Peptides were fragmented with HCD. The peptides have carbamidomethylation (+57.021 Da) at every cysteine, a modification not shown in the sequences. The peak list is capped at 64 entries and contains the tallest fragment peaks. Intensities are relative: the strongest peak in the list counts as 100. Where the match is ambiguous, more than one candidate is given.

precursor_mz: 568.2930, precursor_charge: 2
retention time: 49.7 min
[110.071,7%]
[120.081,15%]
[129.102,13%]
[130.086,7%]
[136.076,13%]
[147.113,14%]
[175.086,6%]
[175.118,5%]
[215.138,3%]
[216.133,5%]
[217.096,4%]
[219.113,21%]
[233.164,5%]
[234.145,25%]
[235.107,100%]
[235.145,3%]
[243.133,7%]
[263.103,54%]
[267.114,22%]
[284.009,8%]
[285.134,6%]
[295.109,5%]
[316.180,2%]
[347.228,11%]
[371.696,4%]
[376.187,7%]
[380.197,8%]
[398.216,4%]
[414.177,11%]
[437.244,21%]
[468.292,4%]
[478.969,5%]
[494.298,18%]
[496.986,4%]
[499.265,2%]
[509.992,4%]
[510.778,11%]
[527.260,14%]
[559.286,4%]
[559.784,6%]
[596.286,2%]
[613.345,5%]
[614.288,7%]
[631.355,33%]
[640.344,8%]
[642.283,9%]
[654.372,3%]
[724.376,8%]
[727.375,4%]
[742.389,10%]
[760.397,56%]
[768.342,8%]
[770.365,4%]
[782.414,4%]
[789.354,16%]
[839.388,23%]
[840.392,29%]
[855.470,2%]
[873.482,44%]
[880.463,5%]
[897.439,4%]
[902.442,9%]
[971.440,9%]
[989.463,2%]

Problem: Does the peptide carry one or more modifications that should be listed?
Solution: None.

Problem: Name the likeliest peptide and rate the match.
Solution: DFIEHFLSK
Chance of being right: 0.99

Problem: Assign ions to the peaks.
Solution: 110.071 [H immonium] | 120.081 [F immonium] | 129.102 [y1-H2O] | 130.086 [y1-NH3] | 147.113 [y1] | 215.138 [internal IE-CO] | 216.133 [y2-H2O] | 234.145 [y2] | 235.107 [a2] | 243.133 [internal IE] | 263.103 [b2] | 285.134 [internal HF] | 316.180 [y5^2] | 347.228 [y3] | 371.696 [y6-H2O^2] | 376.187 [b3] | 398.216 [internal HFL] | 414.177 [internal EHF] | 437.244 [y7^2] | 494.298 [y4] | 510.778 [y8^2] | 527.260 [internal FIEH] | 559.286 [p-H2O^2] | 559.784 [p-NH3^2] | 613.345 [y5-H2O] | 614.288 [a5] | 631.355 [y5] | 642.283 [b5] | 742.389 [y6-H2O] | 760.397 [y6] | 789.354 [b6] | 855.470 [y7-H2O] | 873.482 [y7] | 902.442 [b7] | 989.463 [b8]